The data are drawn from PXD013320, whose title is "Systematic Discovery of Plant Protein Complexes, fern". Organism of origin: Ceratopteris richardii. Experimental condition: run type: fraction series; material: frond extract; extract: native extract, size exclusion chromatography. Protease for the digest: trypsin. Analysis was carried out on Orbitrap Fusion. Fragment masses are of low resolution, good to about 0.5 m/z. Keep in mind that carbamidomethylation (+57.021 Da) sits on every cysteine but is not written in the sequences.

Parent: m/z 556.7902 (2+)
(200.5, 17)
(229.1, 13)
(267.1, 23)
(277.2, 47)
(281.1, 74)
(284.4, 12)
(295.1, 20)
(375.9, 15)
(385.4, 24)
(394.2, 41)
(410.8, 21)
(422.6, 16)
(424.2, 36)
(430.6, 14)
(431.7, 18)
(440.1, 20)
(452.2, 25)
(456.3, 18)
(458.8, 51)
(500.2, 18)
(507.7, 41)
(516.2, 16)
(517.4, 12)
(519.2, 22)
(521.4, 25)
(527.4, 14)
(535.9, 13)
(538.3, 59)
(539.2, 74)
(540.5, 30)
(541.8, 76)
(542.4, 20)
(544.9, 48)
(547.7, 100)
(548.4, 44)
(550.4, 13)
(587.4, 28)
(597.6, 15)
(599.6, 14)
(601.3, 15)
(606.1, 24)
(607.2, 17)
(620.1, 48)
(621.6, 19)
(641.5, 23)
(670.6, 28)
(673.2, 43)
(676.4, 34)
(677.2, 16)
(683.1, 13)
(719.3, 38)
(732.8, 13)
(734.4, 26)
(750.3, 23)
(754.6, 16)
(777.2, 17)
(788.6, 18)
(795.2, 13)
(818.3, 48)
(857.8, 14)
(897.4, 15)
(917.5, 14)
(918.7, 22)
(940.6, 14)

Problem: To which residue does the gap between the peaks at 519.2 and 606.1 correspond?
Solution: Delta = 86.9; match: serine (S) (residue mass 87.0).

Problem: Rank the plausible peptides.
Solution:
#1 FFVLSQTDR, probability 95%

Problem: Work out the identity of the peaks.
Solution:
547.7 p-H2O++
818.3 y7
277.2 b2-H2O
394.2 b3
719.3 y6
606.1 y5
267.1 a2
519.2 y4
295.1 b2

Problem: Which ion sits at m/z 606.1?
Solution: Identity of m/z 606.1: y5 - the last 5 residues (SQTDR), charge 1+.